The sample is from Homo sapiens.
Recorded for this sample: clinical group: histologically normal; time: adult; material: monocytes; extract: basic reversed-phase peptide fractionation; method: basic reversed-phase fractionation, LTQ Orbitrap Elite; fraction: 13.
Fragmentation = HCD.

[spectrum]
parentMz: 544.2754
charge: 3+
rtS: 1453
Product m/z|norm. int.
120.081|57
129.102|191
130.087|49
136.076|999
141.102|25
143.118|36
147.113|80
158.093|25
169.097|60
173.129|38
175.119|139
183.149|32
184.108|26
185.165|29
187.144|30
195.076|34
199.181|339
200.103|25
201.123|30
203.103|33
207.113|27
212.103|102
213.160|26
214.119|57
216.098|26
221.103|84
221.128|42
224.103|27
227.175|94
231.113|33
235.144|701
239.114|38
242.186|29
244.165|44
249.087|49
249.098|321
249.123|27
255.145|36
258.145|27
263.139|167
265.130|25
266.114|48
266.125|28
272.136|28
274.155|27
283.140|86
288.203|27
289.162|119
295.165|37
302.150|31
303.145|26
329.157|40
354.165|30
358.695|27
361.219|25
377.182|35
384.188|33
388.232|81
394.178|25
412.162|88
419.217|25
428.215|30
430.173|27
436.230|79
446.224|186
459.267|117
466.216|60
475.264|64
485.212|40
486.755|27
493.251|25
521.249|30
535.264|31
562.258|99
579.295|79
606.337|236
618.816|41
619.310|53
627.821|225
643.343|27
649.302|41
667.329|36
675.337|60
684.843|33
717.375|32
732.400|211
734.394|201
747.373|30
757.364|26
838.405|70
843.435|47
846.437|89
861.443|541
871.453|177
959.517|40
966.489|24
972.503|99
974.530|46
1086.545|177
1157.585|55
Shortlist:
1. YVNPANTHQFAVGGR: confident
PTMs: none
Formula: C72H107N23O21
Precursor error: +1.9 ppm
Backbone bonds with an ion: 12 of 14
Taxon: Homo sapiens
Peak identities: imm. F at 120.081 | imm. Y at 136.076 | internal PA-CO at 141.102 | y1-NH3 at 158.093 | internal PA at 169.097 | y1 at 175.119 | internal NP-CO at 184.108 | internal NP at 212.103 | internal VN at 214.119 | internal NT at 216.098 | internal TH-H2O at 221.103 | a2 at 235.144 | internal TH at 239.114 | b2 at 263.139 | internal HQ at 266.125 | y3-NH3 at 272.136 | internal NPA at 283.140 | y3 at 289.162 | b3 at 377.182 | internal PANT at 384.188 | y4 at 388.232 | y8++ at 436.230 | y5 at 459.267 | y9++ at 486.755 | internal PANTH at 521.249 | y10-NH3++ at 535.264 | y11++ at 579.295 | y6 at 606.337 | y12-H2O++ at 618.816 | y12-NH3++ at 619.310 | y12++ at 627.821 | internal PANTHQ at 649.302 | y13++ at 684.843 | y7-NH3 at 717.375 | y7 at 734.394 | y8 at 871.453 | y9 at 972.503 | y10 at 1086.545 | y11 at 1157.585